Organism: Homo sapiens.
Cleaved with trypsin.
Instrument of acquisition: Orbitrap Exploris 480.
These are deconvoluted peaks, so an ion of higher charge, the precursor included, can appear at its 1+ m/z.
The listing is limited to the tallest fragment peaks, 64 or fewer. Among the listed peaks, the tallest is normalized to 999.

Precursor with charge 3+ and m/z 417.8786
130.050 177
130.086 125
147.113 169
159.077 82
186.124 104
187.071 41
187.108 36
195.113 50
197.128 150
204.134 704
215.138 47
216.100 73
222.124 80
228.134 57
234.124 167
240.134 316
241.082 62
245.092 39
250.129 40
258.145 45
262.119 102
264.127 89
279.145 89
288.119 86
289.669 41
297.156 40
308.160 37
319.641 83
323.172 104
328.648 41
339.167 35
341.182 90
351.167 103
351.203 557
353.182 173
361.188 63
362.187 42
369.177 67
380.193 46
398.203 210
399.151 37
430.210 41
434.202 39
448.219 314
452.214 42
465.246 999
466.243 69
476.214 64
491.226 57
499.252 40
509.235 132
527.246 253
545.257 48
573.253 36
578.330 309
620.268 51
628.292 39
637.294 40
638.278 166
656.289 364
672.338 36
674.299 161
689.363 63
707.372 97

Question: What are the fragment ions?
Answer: 147.113 = y1 | 204.134 = y2 | 351.203 = y3 | 465.246 = y4 | 578.330 = y5 | 289.669 = y5 2+ | 707.372 = y6 | 258.145 = b2 | 545.257 = b5 | 674.299 = b6 | 130.086 = y1-NH3 | 186.124 = y2-H2O | 187.108 = y2-NH3 | 448.219 = y4-NH3 | 689.363 = y6-H2O | 240.134 = b2-H2O | 341.182 = b3-H2O | 398.203 = b4-H2O | 527.246 = b5-H2O | 264.127 = b5-H2O 2+ | 656.289 = b6-H2O | 328.648 = b6-H2O 2+ | 159.077 = TG internal | 187.071 = GE internal | 228.134 = IN internal | 234.124 = NF-CO internal | 262.119 = NF internal | 288.119 = TGE internal

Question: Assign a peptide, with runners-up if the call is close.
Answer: EKTGEEINFGK
ID confidence: 99%

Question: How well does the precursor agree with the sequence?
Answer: Calculation gives m/z 417.8787, hence an error of -0.2 ppm.